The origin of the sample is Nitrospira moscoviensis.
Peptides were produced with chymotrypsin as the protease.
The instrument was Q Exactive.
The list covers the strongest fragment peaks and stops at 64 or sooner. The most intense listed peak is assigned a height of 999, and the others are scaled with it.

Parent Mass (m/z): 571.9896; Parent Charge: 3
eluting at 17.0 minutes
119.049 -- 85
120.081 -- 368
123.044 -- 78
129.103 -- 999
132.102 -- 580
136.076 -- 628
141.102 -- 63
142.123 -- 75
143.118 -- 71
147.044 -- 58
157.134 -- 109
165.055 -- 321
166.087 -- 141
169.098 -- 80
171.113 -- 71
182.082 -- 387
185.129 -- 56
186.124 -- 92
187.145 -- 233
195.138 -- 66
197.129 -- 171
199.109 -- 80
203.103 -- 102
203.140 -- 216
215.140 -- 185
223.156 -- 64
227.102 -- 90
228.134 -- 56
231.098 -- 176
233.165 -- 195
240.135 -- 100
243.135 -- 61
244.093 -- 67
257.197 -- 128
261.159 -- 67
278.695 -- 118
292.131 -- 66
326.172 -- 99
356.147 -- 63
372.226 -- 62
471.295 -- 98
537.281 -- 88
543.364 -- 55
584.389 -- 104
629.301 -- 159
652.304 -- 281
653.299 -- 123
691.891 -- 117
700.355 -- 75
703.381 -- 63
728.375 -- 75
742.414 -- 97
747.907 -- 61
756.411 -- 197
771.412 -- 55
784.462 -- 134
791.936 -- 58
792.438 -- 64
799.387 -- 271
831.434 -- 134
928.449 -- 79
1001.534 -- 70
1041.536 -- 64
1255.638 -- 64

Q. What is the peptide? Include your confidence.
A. KKDVIEAVQRTNEAL
Confidence: high

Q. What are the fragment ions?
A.
ion	m/z
y1 +L	132.102
y2 +A	203.140
y6	703.381
y7 +Q	831.434
y9 +AV	1001.534
b2 +KK	257.197
b2++	129.103
b3 +D	372.226
b4 +V	471.295
b7 +IEA	784.462
b12++	691.891
b13++ +E	756.411
b14++ +A	791.936
y2-H2O	185.129
b13-NH3++	747.907
b14++ isotope	792.438

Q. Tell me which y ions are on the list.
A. y1, y2, y6, y7 and y9.

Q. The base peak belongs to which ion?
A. The signal at m/z 129.103 corresponds to b2++, namely the first 2 residues (KK), charge 2+.